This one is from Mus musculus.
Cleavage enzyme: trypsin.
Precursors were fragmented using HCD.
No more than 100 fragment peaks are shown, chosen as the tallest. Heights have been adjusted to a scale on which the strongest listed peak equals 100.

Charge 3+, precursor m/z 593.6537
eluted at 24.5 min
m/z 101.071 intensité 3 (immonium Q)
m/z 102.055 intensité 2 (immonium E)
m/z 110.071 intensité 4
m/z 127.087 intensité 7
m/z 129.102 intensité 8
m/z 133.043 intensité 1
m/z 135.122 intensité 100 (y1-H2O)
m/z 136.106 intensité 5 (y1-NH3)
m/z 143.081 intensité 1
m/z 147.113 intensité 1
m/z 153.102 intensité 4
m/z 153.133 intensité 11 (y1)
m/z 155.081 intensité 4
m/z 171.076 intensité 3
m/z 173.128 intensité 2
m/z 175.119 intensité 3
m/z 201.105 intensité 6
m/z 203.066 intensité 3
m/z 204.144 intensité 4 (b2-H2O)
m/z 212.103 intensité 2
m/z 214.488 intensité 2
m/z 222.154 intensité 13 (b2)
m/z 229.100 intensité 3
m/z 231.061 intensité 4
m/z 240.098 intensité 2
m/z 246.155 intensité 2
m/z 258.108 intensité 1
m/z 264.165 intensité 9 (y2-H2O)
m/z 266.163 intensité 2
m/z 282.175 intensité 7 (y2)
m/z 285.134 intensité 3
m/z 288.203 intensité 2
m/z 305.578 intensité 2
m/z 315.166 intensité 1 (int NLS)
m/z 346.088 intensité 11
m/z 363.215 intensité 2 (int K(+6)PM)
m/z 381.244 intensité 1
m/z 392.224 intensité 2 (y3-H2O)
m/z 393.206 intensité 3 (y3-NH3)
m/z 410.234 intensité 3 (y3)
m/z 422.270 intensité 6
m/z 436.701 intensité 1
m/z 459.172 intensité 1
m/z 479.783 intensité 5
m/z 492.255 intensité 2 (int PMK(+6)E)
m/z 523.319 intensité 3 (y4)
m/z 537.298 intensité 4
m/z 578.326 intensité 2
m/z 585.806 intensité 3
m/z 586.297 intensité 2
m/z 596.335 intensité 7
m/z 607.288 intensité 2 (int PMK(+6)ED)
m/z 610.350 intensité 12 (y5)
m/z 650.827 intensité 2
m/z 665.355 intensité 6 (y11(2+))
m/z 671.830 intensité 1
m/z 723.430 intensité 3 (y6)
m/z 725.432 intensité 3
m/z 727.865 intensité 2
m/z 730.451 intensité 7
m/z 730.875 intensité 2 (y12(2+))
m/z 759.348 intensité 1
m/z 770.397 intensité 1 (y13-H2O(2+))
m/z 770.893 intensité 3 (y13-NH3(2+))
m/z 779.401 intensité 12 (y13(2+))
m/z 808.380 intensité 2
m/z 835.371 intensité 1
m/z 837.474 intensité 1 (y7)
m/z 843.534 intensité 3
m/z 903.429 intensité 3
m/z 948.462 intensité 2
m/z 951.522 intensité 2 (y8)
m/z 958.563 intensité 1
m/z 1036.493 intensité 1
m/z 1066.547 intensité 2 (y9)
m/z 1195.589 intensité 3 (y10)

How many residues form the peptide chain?
It contains 15 residues.

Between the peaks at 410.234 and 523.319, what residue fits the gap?
The gap comes to 113.085. The residue that fits is leucine or isoleucine (L/I), residue mass 113.084.

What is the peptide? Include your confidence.
SK(+6)PMK(+6)EDNNLSLQEK(+6)
How sure: high

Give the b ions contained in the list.
b2.

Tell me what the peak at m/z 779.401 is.
m/z 779.401 is assigned as y13(2+), that is, the last 13 residues (PMKEDNNLSLQEK), charge 2+.

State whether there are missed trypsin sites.
No, none.